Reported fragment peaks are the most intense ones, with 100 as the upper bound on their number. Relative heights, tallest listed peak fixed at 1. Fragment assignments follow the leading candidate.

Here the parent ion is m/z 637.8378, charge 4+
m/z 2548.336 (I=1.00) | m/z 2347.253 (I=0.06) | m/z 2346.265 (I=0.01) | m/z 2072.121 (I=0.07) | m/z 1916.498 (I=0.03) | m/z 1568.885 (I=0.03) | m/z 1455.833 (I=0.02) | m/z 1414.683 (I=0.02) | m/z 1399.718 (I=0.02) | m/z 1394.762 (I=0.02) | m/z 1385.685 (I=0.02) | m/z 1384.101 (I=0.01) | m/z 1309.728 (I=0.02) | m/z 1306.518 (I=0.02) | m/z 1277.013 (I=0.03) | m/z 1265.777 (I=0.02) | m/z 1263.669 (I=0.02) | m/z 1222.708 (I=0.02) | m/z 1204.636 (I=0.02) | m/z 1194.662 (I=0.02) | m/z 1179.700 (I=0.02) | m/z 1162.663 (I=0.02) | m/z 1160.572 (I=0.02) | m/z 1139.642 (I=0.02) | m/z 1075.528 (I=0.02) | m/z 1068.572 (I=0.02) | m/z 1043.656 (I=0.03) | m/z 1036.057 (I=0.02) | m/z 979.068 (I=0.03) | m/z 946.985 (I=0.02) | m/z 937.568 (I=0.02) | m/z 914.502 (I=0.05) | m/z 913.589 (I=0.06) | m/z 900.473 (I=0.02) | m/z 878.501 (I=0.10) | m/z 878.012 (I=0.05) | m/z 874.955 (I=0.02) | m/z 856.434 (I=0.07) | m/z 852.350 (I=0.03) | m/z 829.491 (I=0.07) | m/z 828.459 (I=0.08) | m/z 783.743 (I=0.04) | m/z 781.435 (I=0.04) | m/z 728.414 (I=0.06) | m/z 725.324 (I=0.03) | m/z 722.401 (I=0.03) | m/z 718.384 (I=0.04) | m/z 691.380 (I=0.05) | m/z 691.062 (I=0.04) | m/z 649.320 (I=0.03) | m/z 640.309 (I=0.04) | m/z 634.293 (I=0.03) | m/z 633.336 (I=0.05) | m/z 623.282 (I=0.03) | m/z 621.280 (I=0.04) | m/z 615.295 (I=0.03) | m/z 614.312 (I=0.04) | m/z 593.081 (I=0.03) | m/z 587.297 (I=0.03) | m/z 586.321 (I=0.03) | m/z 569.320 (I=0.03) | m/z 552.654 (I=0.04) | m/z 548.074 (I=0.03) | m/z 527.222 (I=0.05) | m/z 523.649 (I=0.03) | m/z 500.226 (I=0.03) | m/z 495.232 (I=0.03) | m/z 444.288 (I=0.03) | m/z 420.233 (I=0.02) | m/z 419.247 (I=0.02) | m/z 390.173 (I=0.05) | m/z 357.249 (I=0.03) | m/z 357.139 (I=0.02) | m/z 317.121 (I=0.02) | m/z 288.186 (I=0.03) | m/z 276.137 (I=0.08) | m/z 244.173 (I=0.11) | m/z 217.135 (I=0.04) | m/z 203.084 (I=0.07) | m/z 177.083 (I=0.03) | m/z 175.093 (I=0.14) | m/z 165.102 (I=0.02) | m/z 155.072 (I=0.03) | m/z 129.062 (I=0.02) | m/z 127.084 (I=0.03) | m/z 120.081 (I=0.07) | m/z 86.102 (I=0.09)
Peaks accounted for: 120.081 [Imm-F] | 175.093 [a2] | 203.084 [b2] | 357.249 [y3] | 523.649 [y13^3] | 552.654 [y14^3] | 633.336 [prec-H2O^4] | 728.414 [y12^2] | 828.459 [y14^2] | 878.012 [y15^2] | 1036.057 [y18^2] | 1075.528 [b10-H2O] | 1162.663 [y10-NH3] | 1179.700 [y10] | 1455.833 [y12] | 1568.885 [y13] | 2346.265 [y20] | 2548.336 [prec]
Likeliest peptide: AMFQNMAVSLFEHELIKTTLPK (fairly high, 90%)
Mods: none
Elemental formula: C116H186N28O32S2
Calculated monoisotopic mass: 2547.3229 Da
Matched intensity: 42%
Protein match: Large ribosomal subunit protein bL17 (rplQ, Q3K613)
Position in protein: 19-40
Protein's organism: Pseudomonas fluorescens
Measured neutral mass: 2547.322 Da

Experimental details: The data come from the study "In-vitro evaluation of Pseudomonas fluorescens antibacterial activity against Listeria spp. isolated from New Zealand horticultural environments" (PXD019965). Taxonomy: Pseudomonas fluorescens. Sample details: material: cells; medium: BHI broth; time: 24 h growth; extract: whole-cell lysate, tryptic digest. Digestion: trypsin. Tandem mass spectra were obtained on TripleTOF 6600.